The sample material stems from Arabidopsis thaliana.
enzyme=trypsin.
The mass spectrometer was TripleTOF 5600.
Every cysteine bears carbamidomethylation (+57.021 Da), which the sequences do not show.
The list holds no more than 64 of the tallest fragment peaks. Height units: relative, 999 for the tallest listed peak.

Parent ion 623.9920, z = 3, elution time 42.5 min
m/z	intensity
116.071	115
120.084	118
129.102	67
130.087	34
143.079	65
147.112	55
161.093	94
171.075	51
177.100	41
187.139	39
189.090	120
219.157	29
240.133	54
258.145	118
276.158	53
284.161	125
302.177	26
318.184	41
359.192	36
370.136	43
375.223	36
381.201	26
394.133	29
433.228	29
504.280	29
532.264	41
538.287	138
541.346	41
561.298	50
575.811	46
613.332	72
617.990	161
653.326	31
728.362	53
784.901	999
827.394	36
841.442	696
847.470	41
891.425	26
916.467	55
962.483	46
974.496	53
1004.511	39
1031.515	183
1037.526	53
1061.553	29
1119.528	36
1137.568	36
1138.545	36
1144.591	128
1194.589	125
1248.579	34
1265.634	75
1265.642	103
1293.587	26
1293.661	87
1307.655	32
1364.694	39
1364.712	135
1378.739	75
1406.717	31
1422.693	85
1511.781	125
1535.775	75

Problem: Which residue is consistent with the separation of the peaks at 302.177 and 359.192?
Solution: It works out to 57.015, which fits glycine (G) (residue mass 57.021).

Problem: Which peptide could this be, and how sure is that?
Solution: STLGFVDLLRDDYVEK
Assignment confidence: 99%

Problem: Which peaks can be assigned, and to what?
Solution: 120.084: immonium F; 129.102: y1-H2O; 130.087: y1-NH3; 147.112: y1; 161.093: a2; 171.075: b2-H2O; 189.090: b2; 258.145: y2-H2O; 276.158: y2; 284.161: b3-H2O; 302.177: b3; 318.184: int(LGF); 359.192: b4; 375.223: y3; 538.287: y4; 561.298: y14³⁺; 575.811: y9²⁺; 617.990: prec-H2O³⁺; 653.326: y5; 784.901: y13²⁺; 841.442: y14²⁺; 1037.526: y8; 1265.634: y10; 1364.712: y11; 1511.781: y12